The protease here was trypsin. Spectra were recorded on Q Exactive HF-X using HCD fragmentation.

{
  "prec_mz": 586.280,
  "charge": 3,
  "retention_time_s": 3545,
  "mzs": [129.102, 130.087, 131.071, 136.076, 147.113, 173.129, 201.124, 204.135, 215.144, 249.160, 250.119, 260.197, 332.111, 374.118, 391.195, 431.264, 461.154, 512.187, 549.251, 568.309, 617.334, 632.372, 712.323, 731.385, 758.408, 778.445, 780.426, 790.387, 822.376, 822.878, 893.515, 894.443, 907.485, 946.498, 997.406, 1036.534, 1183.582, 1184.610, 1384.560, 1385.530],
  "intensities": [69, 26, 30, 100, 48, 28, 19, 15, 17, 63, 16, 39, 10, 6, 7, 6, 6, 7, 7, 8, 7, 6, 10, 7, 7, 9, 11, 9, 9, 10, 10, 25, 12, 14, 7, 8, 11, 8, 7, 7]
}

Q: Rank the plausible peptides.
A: LSDEEFEEFQKDIK (0.99)

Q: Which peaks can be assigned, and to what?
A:
129.10,y1-H2O
147.11,y1
260.20,y2
173.13,a2
130.09,y1-NH3
201.12,b2
907.49,y7
332.11,internal SDE
822.88,y13++ iso1
822.38,y13++
778.45,y6
1036.53,y8
461.15,internal SDEE
374.12,internal DEE

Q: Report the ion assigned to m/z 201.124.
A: m/z 201.124 is b2: the first 2 residues (LS), charge 1+.

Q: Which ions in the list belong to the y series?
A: y1, y2, y6, y7, y8 and y13.

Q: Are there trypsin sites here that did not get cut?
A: After K11; 1 in total.